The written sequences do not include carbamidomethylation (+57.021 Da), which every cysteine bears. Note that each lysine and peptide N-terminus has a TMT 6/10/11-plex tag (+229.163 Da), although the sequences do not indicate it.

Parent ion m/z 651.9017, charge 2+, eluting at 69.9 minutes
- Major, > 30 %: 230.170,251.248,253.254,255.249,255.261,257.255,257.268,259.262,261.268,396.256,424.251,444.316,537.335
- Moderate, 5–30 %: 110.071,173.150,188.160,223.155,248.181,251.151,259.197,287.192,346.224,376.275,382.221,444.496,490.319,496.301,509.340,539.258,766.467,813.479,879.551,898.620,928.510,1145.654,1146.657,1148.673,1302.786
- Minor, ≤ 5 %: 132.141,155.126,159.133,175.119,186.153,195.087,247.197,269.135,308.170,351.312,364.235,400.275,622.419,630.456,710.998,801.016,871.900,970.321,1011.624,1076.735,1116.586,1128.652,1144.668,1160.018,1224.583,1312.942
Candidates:
  GHILYNK [highly likely]
Mods: only the fixed ones | Elemental formula: C55[13C]8H101N13[15N]2O14 | Calculated mass: 1301.7862 Da | Explained intensity: 36% | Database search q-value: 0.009 | Protein: p24 family protein delta-1 (MGAL_10B083704, A0A8B6EG22) | Protein positions: 66-72 | Order taken from the database: L4-Y5
Marked peaks: 110.07 (immonium H) | 230.17 (cleaved tag) | 259.20 (a1) | 287.19 (b1) | 364.24 (internal-HIL) | 376.28 (y1) | 396.26 (a2) | 424.25 (b2) | 490.32 (y2) | 509.34 (a3) | 537.34 (b3) | 766.47 (y4) | 813.48 (b5) | 879.55 (y5) | 1302.79 (prec)

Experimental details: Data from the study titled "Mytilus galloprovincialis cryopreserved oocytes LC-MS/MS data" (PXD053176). The sample comes from Mytilus galloprovincialis. Sample conditions: material: oocytes; multiplexed conditions: seawater control, DMSO 1.5 M, ethylene glycol 1.5 M, each cryoprotectant with flash freezing or monitored slow freezing; fraction: 7. The protease here was trypsin. Mass spectrometer used: LTQ Orbitrap Elite.